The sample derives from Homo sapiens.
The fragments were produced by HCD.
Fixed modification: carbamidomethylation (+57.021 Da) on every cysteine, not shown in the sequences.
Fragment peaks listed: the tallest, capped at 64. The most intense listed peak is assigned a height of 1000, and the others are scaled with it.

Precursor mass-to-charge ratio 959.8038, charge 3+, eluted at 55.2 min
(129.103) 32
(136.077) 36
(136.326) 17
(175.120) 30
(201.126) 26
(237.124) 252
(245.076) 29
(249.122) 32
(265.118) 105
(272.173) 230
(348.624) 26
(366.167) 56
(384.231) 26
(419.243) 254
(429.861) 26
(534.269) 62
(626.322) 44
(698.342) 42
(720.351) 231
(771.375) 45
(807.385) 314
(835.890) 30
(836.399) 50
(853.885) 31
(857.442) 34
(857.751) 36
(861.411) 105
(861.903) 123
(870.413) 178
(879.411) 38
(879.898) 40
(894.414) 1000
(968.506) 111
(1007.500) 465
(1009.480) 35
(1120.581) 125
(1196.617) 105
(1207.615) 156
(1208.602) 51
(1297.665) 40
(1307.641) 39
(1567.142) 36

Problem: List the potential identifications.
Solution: {"TYTFIDKVDLTDEESLLSSWDFPR": "high, 99%"}

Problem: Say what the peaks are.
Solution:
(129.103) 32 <?>
(136.077) 36 <Y immonium>
(136.326) 17 <?>
(175.120) 30 <y1>
(201.126) 26 <int(SL)>
(237.124) 252 <a2>
(245.076) 29 <int(DE)>
(249.122) 32 <int(TF)>
(265.118) 105 <b2>
(272.173) 230 <y2>
(348.624) 26 <?>
(366.167) 56 <b3>
(384.231) 26 <?>
(419.243) 254 <y3>
(429.861) 26 <?>
(534.269) 62 <y4>
(626.322) 44 <b5>
(698.342) 42 <b12-NH3^2>
(720.351) 231 <y5>
(771.375) 45 <b13^2>
(807.385) 314 <y6>
(835.890) 30 <b14^2>
(836.399) 50 <b14^2 isotope>
(853.885) 31 <?>
(857.442) 34 <?>
(857.751) 36 <?>
(861.411) 105 <?>
(861.903) 123 <?>
(870.413) 178 <b15-H2O^2>
(879.411) 38 <b15^2>
(879.898) 40 <?>
(894.414) 1000 <y7>
(968.506) 111 <b8>
(1007.500) 465 <y8>
(1009.480) 35 <?>
(1120.581) 125 <y9>
(1196.617) 105 <b10>
(1207.615) 156 <y10>
(1208.602) 51 <?>
(1297.665) 40 <b11>
(1307.641) 39 <?>
(1567.142) 36 <?>